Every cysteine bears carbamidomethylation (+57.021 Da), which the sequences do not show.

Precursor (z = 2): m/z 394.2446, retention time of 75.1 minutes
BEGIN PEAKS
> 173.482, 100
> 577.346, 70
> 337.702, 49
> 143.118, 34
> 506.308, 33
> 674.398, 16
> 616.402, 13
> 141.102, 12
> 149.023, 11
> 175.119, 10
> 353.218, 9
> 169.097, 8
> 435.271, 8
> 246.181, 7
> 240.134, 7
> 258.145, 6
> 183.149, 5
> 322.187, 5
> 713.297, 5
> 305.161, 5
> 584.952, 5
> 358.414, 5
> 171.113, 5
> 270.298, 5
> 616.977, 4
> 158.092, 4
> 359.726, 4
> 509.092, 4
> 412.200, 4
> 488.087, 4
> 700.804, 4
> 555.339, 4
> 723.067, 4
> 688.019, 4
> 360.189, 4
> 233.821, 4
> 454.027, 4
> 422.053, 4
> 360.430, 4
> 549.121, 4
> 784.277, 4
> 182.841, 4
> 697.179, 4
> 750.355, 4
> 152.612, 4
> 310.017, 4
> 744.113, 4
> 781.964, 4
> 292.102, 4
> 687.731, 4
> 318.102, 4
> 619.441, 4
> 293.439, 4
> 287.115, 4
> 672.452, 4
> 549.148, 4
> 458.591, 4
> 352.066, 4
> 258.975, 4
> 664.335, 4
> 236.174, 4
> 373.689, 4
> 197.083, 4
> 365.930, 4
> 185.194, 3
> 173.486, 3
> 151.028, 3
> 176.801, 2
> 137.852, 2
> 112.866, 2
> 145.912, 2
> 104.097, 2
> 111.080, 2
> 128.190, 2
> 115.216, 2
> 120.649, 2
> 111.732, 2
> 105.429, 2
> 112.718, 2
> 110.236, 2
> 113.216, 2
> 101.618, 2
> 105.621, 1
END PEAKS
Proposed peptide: LPAALFR
Est. probability: 0.99
PTMs: none; Calculated mass: 786.4752 Da; Error: -0.7 ppm; Share of listed intensity explained: 35%; Cleavages seen: 6 of 6; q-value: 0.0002; Source protein: MEKHLA domain-containing protein (CHLRE_03g186000v5, A0A2K3DY23); Residues: 116-122; Protein's organism: Chlamydomonas reinhardtii
Fragment assignments: 175.119 = y1 +R, 322.187 = y2 +F, 435.271 = y3 +L, 506.308 = y4 +A, 577.346 = y5 +A, 674.398 = y6 +P, 337.702 = y6 2+, 353.218 = b4, 158.092 = y1-NH3, 305.161 = y2-NH3, 183.149 = a2, 240.134 = PAA internal

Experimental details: Biological source: Chlamydomonas reinhardtii. Sample conditions: material: soluble secretome of mating gametes; extract: SDS-PAGE gel slice, tryptic digest. Digested with trypsin. Which instrument and fragmentation? Orbitrap Fusion and HCD.